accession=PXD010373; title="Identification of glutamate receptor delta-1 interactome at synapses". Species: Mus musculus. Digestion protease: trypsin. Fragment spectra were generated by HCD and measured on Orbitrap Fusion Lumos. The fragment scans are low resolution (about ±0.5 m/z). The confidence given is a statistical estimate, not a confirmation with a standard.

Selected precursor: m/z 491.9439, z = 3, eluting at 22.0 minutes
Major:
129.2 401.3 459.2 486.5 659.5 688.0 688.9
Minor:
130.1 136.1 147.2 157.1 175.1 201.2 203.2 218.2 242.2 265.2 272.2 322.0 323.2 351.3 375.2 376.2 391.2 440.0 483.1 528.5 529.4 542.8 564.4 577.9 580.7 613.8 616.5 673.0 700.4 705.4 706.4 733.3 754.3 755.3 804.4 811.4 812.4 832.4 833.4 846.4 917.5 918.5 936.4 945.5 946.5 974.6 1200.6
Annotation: 175.1 [y1], 201.2 [y3++], 529.4 [y4], 265.2 [y4++], 577.9 [y9++], 659.5 [y10++], 440.0 [y10+++], 688.0 [y11++], 459.2 [y11+++], 832.4 [b7], 945.5 [b8], 129.2 [a2], 401.3 [y3 or b4-H2O], 136.1 [imm. Y], 833.4 [b7 isotope], 946.5 [b8 isotope]
Peptide matches:
- VGYVRQELKPER - 0.99
Mods: none; Theoretical neutral mass: 1472.8100 Da; Share of listed intensity explained: 59%; Bonds covered: 7 of 11; Protein: Spectrin beta chain (Sptbn4, Q8VIE5); Species: Mus musculus; Observed mass: 1472.810 Da; Order not shown by the fragments: V4-E7, P10-E11